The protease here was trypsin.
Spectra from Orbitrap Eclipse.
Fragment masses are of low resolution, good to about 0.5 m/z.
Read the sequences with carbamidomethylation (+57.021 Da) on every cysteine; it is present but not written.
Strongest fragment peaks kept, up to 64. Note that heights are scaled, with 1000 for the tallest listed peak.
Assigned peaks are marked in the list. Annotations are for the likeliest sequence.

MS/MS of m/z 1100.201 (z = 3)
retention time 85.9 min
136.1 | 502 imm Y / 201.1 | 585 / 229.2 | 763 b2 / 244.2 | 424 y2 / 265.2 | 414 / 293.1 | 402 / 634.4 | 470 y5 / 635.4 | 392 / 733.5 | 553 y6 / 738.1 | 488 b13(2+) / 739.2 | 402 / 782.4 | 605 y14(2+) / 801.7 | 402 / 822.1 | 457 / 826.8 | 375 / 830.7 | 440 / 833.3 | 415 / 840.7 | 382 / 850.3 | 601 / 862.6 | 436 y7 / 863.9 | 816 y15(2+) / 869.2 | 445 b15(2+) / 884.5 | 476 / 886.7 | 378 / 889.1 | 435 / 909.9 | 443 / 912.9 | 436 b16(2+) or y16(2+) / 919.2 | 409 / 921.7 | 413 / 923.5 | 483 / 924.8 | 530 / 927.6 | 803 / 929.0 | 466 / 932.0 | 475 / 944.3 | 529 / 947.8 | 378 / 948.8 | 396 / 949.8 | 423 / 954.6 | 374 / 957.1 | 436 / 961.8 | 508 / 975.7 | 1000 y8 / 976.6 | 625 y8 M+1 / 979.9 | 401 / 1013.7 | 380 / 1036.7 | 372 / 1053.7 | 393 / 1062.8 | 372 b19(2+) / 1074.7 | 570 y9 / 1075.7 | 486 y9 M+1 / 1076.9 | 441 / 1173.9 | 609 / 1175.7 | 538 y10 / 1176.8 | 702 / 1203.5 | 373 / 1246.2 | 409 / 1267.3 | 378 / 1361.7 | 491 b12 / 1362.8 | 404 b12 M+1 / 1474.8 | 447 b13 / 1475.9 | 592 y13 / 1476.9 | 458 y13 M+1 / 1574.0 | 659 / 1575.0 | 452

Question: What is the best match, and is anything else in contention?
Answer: VEYEAEGIDHSMIVYSDNATVLEVFDKPK
Conf.: secure, 99%
Alternatives: none

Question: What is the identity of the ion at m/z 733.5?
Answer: m/z 733.5: y6, the last 6 residues (VFDKPK), charge 1+.